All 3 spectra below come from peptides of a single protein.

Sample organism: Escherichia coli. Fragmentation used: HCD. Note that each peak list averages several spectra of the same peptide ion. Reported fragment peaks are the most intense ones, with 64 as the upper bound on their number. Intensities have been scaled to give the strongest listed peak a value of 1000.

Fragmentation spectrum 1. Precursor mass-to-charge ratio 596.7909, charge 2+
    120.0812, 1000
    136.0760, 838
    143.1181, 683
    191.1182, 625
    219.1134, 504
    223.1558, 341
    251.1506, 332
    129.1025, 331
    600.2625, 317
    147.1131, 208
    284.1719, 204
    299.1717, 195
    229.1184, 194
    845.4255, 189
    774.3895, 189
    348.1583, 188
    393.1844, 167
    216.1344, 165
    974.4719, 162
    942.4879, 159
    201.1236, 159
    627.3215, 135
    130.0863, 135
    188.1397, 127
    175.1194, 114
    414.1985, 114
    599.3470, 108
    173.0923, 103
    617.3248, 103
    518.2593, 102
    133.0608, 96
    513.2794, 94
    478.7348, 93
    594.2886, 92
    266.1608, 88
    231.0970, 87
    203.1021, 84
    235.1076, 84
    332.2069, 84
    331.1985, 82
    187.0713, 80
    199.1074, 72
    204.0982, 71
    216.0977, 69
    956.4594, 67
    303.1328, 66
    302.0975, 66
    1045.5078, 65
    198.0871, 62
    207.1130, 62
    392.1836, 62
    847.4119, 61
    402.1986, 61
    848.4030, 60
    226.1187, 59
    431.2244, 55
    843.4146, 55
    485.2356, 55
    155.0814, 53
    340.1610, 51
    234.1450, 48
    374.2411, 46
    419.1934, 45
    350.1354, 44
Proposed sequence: FAEAFNTQHK [99%]
Identified fragments:
    120.0812, 1000 (imm. F)
    136.0760, 838 (unassigned)
    143.1181, 683 (unassigned)
    191.1182, 625 (a2)
    219.1134, 504 (b2)
    223.1558, 341 (unassigned)
    251.1506, 332 (unassigned)
    129.1025, 331 (y1-18)
    600.2625, 317 (unassigned)
    147.1131, 208 (y1)
    284.1719, 204 (y2)
    299.1717, 195 (unassigned)
    229.1184, 194 (unassigned)
    845.4255, 189 (y7)
    774.3895, 189 (y6)
    348.1583, 188 (b3)
    393.1844, 167 (unassigned)
    216.1344, 165 (unassigned)
    974.4719, 162 (y8)
    942.4879, 159 (unassigned)
    201.1236, 159 (unassigned)
    627.3215, 135 (y5)
    130.0863, 135 (y1-17)
    188.1397, 127 (unassigned)
    175.1194, 114 (unassigned)
    414.1985, 114 (unassigned)
    599.3470, 108 (unassigned)
    173.0923, 103 (unassigned)
    617.3248, 103 (unassigned)
    518.2593, 102 (unassigned)
    133.0608, 96 (unassigned)
    513.2794, 94 (y4)
    478.7348, 93 (y8-18(2+))
    594.2886, 92 (unassigned)
    266.1608, 88 (y2-18)
    231.0970, 87 (unassigned)
    203.1021, 84 (unassigned)
    235.1076, 84 (unassigned)
    332.2069, 84 (unassigned)
    331.1985, 82 (unassigned)
    187.0713, 80 (unassigned)
    199.1074, 72 (unassigned)
    204.0982, 71 (unassigned)
    216.0977, 69 (unassigned)
    956.4594, 67 (y8-18)
    303.1328, 66 (unassigned)
    302.0975, 66 (unassigned)
    1045.5078, 65 (y9)
    198.0871, 62 (unassigned)
    207.1130, 62 (unassigned)
    392.1836, 62 (unassigned)
    847.4119, 61 (unassigned)
    402.1986, 61 (unassigned)
    848.4030, 60 (unassigned)
    226.1187, 59 (unassigned)
    431.2244, 55 (unassigned)
    843.4146, 55 (unassigned)
    485.2356, 55 (unassigned)
    155.0814, 53 (unassigned)
    340.1610, 51 (unassigned)
    234.1450, 48 (unassigned)
    374.2411, 46 (unassigned)
    419.1934, 45 (b4)
    350.1354, 44 (unassigned)

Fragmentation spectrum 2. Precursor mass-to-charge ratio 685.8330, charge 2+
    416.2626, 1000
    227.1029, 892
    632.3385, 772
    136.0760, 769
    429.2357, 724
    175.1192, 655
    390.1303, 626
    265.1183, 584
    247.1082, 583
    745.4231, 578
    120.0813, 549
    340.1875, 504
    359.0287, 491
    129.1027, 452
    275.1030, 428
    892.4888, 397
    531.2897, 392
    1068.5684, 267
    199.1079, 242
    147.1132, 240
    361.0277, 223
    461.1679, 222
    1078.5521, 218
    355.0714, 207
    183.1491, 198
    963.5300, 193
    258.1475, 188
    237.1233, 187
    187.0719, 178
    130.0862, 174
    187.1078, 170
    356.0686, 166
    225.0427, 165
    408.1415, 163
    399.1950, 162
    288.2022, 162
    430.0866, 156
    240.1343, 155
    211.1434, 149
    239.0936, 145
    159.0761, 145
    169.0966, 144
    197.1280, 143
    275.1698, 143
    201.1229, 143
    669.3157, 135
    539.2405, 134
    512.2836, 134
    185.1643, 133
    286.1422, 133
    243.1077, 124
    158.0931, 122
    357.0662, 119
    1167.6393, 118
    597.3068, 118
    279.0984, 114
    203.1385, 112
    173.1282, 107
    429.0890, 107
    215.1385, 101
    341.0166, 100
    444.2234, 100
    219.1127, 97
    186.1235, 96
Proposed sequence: EYDAFITN[Deamidated]QLR [99%]
Identified fragments:
    416.2626, 1000 (y3)
    227.1029, 892 (unassigned)
    632.3385, 772 (y5)
    136.0760, 769 (imm. Y)
    429.2357, 724 (unassigned)
    175.1192, 655 (y1)
    390.1303, 626 (b3-18)
    265.1183, 584 (a2)
    247.1082, 583 (unassigned)
    745.4231, 578 (y6)
    120.0813, 549 (imm. F)
    340.1875, 504 (unassigned)
    359.0287, 491 (unassigned)
    129.1027, 452 (unassigned)
    275.1030, 428 (b2-18)
    892.4888, 397 (y7)
    531.2897, 392 (y4)
    1068.5684, 267 (unassigned)
    199.1079, 242 (unassigned)
    147.1132, 240 (unassigned)
    361.0277, 223 (unassigned)
    461.1679, 222 (b4-18)
    1078.5521, 218 (y9)
    355.0714, 207 (unassigned)
    183.1491, 198 (unassigned)
    963.5300, 193 (y8)
    258.1475, 188 (unassigned)
    237.1233, 187 (unassigned)
    187.0719, 178 (internal DA)
    130.0862, 174 (unassigned)
    187.1078, 170 (unassigned)
    356.0686, 166 (unassigned)
    225.0427, 165 (unassigned)
    408.1415, 163 (b3)
    399.1950, 162 (unassigned)
    288.2022, 162 (y2)
    430.0866, 156 (unassigned)
    240.1343, 155 (unassigned)
    211.1434, 149 (unassigned)
    239.0936, 145 (unassigned)
    159.0761, 145 (internal DA-28)
    169.0966, 144 (unassigned)
    197.1280, 143 (internal IT-18)
    275.1698, 143 (unassigned)
    201.1229, 143 (unassigned)
    669.3157, 135 (unassigned)
    539.2405, 134 (unassigned)
    512.2836, 134 (unassigned)
    185.1643, 133 (unassigned)
    286.1422, 133 (unassigned)
    243.1077, 124 (unassigned)
    158.0931, 122 (y1-17)
    357.0662, 119 (unassigned)
    1167.6393, 118 (unassigned)
    597.3068, 118 (unassigned)
    279.0984, 114 (internal YD)
    203.1385, 112 (unassigned)
    173.1282, 107 (unassigned)
    429.0890, 107 (unassigned)
    215.1385, 101 (internal IT)
    341.0166, 100 (unassigned)
    444.2234, 100 (unassigned)
    219.1127, 97 (internal AF)
    186.1235, 96 (unassigned)

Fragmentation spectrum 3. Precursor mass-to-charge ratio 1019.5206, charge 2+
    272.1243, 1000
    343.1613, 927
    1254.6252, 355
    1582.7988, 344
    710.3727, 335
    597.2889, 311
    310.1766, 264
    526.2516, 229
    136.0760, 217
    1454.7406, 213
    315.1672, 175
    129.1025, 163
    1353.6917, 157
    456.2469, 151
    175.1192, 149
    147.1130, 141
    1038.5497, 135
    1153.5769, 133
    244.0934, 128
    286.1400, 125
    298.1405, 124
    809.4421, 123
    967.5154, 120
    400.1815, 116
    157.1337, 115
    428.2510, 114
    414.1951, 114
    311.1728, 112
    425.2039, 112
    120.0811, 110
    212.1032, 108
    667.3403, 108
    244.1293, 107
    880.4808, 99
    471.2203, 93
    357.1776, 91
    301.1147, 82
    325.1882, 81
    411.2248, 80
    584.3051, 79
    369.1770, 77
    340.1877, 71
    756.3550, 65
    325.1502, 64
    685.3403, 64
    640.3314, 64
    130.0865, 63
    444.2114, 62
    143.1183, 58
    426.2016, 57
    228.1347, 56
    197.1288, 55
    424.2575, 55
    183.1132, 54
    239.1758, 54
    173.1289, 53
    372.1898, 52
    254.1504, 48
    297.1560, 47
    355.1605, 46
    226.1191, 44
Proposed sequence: GDVAIGATVTDASAVLATDYK [99%]
Identified fragments:
    272.1243, 1000 (b3)
    343.1613, 927 (b4)
    1254.6252, 355 (y12)
    1582.7988, 344 (y16)
    710.3727, 335 (y6)
    597.2889, 311 (y5)
    310.1766, 264 (y2)
    526.2516, 229 (y4)
    136.0760, 217 (imm. Y)
    1454.7406, 213 (y14)
    315.1672, 175 (a4)
    129.1025, 163 (y1-18)
    1353.6917, 157 (y13)
    456.2469, 151 (b5)
    175.1192, 149 (unassigned)
    147.1130, 141 (y1)
    1038.5497, 135 (y10)
    1153.5769, 133 (y11)
    244.0934, 128 (unassigned)
    286.1400, 125 (internal DVA)
    298.1405, 124 (unassigned)
    809.4421, 123 (y7)
    967.5154, 120 (y9)
    400.1815, 116 (unassigned)
    157.1337, 115 (unassigned)
    428.2510, 114 (a5)
    414.1951, 114 (unassigned)
    311.1728, 112 (unassigned)
    425.2039, 112 (y3)
    120.0811, 110 (unassigned)
    212.1032, 108 (unassigned)
    667.3403, 108 (b8-18)
    244.1293, 107 (a3)
    880.4808, 99 (y8)
    471.2203, 93 (unassigned)
    357.1776, 91 (unassigned)
    301.1147, 82 (unassigned)
    325.1882, 81 (unassigned)
    411.2248, 80 (unassigned)
    584.3051, 79 (b7)
    369.1770, 77 (unassigned)
    340.1877, 71 (unassigned)
    756.3550, 65 (unassigned)
    325.1502, 64 (b4-18)
    685.3403, 64 (unassigned)
    640.3314, 64 (unassigned)
    130.0865, 63 (y1-17)
    444.2114, 62 (unassigned)
    143.1183, 58 (unassigned)
    426.2016, 57 (y3 iso1)
    228.1347, 56 (unassigned)
    197.1288, 55 (unassigned)
    424.2575, 55 (unassigned)
    183.1132, 54 (unassigned)
    239.1758, 54 (unassigned)
    173.1289, 53 (unassigned)
    372.1898, 52 (unassigned)
    254.1504, 48 (unassigned)
    297.1560, 47 (unassigned)
    355.1605, 46 (unassigned)
    226.1191, 44 (unassigned)

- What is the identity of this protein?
  Flagellar hook-associated protein 1 (flgK, P33235).

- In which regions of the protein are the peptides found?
  EYDAFITNQLR (66-76), FAEAFNTQHK (305-314), GDVAIGATVTDASAVLATDYK (343-363).

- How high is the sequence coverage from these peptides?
  The protein has 547 residues and they cover 42 of them (8%).